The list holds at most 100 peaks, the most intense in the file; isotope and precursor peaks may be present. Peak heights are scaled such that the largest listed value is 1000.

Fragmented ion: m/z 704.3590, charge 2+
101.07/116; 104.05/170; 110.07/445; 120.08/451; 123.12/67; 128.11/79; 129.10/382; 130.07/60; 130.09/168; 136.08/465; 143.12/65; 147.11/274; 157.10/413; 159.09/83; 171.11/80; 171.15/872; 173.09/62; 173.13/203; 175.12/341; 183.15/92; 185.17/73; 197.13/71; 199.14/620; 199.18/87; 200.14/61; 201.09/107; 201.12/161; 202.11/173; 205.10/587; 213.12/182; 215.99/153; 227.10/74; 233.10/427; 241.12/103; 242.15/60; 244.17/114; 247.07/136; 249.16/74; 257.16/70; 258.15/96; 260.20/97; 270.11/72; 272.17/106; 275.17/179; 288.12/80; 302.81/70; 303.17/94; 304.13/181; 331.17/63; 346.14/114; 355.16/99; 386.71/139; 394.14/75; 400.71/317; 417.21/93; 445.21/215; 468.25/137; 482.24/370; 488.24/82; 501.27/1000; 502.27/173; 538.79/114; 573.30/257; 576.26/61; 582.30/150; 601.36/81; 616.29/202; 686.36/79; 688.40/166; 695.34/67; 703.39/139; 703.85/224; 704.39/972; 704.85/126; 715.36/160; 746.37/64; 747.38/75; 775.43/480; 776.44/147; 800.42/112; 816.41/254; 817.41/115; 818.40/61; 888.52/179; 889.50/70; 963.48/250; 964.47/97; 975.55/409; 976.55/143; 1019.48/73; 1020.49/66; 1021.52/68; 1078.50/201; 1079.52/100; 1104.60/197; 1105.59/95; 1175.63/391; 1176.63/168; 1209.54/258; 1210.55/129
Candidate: TMAESLSSAELLR - 99%
Elemental formula: C58H102N16O22S
Precursor error: -2.9 ppm
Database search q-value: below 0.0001
Protein match: Cytoplasmic FMR1-interacting protein (Cyfip1, A0A0R4J119)
Protein positions: 564-576
Precursor neutral mass: 1406.703 Da
Residues the ladder does not order: T1-M2, A9-L12
Peak assignments:
ion	m/z
immonium M	104.05
y1	175.12
a2	205.10
b2	233.10
internal-AES-18	270.11
internal-AES	288.12
b3	304.13
y5	601.36
y6	688.40
y7	775.43
y7 iso1	776.44
y8	888.52
y9	975.55
y9 iso1	976.55
y10	1104.60
y10 iso1	1105.59
y11	1175.63
y11 iso1	1176.63
Probably co-isolated: VVMDFTVDPEQK (2+), giving y1 147.11, b2 199.14, y2 275.17, b4 445.21, y4 501.27, y5 616.29, y6 715.36, y7 816.41, y8 963.48, y9 1078.50, y10 1209.54

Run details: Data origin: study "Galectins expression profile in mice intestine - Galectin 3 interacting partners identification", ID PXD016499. The sample originates from Mus musculus. Digestion enzyme: trypsin. Tandem mass spectra were obtained by HCD.